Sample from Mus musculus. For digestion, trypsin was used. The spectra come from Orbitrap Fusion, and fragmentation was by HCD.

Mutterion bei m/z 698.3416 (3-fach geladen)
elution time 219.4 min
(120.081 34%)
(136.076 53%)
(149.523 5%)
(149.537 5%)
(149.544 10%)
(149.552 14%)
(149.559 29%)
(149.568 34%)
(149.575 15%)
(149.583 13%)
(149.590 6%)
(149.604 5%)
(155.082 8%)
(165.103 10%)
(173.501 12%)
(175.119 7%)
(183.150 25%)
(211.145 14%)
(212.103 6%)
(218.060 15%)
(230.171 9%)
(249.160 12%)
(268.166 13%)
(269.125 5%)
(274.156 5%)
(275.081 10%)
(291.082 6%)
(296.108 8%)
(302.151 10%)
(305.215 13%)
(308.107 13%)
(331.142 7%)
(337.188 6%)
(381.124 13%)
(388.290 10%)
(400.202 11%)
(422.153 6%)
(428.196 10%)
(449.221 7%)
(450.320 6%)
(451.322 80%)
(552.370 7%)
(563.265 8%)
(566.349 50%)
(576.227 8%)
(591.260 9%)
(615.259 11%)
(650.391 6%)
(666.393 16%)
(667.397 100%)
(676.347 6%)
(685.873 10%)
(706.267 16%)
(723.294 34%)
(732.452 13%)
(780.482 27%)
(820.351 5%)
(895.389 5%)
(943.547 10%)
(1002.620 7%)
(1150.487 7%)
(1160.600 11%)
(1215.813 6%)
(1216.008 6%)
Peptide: FC(cam)NPGFPIGC(cam)YITDK(tmtpro) (0.99)
Modifications: carbamidomethylation on C2, carbamidomethylation on C10 and a TMTpro tag on K15
Precursor error: -2.5 ppm
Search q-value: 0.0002
Taxon: Mus musculus
Precursor neutral mass: 2092.003 Da
Fragment annotation:
451.32 → y1
566.35 → y2
667.40 → y3
780.48 → y4
943.55 → y5
1160.60 → y7
685.87 → y9++
308.11 → b2
422.15 → b3
576.23 → b5
723.29 → b6
820.35 → b7
1150.49 → b10
706.27 → b6-NH3
155.08 → internal PG
183.15 → internal PI-CO
211.15 → internal PI
212.10 → internal NP
218.06 → internal GC(cam)
268.17 → internal PIG
269.13 → internal NPG
275.08 → internal C(cam)N
302.15 → internal PGF
381.12 → internal GC(cam)Y
428.20 → internal PIGC(cam)
591.26 → internal PIGC(cam)Y
120.08 → Imm-F
136.08 → Imm-Y
305.22 → intact tag